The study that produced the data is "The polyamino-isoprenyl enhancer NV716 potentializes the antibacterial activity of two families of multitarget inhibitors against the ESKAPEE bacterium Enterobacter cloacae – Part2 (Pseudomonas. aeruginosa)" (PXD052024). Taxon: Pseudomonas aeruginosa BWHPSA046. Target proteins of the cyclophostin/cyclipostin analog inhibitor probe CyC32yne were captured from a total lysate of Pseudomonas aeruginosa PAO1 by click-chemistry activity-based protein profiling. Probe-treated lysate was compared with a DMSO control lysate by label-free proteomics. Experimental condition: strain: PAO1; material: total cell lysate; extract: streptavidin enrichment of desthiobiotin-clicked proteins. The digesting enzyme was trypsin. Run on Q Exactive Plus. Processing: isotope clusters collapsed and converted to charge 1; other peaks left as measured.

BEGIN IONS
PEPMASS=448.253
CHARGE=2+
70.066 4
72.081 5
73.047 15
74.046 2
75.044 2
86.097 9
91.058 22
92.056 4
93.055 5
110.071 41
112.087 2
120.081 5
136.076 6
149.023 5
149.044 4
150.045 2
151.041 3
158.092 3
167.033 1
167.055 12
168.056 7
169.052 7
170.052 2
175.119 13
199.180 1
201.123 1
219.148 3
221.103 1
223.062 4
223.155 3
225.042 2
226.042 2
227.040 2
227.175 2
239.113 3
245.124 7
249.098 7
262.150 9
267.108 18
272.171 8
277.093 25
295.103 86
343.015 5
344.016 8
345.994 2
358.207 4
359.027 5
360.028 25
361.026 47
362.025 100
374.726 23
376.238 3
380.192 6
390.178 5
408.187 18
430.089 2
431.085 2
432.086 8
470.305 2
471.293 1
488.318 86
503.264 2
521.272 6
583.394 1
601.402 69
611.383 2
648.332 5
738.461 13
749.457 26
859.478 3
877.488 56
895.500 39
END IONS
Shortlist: {"[Formyl]-EHILLSR": "fairly high"}
Chemical formula: C39H66N12O12 | Share of listed intensity explained: 50% | Backbone bonds with an ion: 6 of 6 | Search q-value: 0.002 | Protein: Elongation factor Tu (tufA, P09591) | Residues: 118-124 | Precursor neutral mass: 894.491 Da | Order not fixed by the main ion series: none
Fragment matches:
imm. L/I	86.097
imm. H	110.071
imm. R-NH3	112.087
y1-NH3	158.092
y1	175.119
int. IL-CO	199.180
int. LS	201.123
int. IL	227.175
y2-NH3	245.124
y2	262.150
a2	267.108
b2-H2O	277.093
b2	295.103
y3-NH3	358.207
a3	380.192
b3-H2O	390.178
b3	408.187
y4-H2O	470.305
y4-NH3	471.293
y4	488.318
b4-H2O	503.264
b4	521.272
y5-H2O	583.394
y5	601.402
y6	738.461
prec	895.500